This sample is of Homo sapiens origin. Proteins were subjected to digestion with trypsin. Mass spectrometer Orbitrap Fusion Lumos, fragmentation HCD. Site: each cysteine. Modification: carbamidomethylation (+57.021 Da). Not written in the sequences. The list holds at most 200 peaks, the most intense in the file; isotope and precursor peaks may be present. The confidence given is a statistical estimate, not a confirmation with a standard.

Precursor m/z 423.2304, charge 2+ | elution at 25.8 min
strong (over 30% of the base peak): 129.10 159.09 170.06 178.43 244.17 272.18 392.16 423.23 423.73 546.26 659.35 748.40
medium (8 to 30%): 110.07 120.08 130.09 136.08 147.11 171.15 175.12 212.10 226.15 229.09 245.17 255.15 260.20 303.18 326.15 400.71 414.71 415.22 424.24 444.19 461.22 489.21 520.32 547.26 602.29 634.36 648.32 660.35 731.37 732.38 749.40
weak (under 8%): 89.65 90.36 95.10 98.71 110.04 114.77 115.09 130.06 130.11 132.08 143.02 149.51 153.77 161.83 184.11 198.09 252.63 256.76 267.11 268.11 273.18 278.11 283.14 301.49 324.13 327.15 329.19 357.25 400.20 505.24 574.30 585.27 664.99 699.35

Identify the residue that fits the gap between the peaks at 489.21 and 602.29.
The two peaks differ by 113.08; this matches leucine or isoleucine (L/I), residue mass 113.08.

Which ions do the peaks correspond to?
y1-H2O 129.10
y1-NH3 130.09
y1-H2O iso1 130.11
imm. Y 136.08
y1 147.11
a2 184.11
b2 212.10
y2-H2O 226.15
y2 244.17
y2 iso1 245.17
b3 326.15
b3 iso1 327.15
y3 357.25
int NNY 392.16
parent 2+ 423.23
parent 2+ iso1 423.73
parent 2+ iso2 424.24
a4 461.22
b4 489.21
int NNYL 505.24
y4 520.32
a5 574.30
b5-NH3 585.27
b5 602.29
y5 634.36
b6 699.35
y6-NH3 731.37
y6 748.40
y6 iso1 749.40

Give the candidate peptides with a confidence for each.
PNNYLPK
Confidence: almost certain

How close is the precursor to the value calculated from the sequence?
The computed m/z is 423.2294; the error is therefore +2.3 ppm.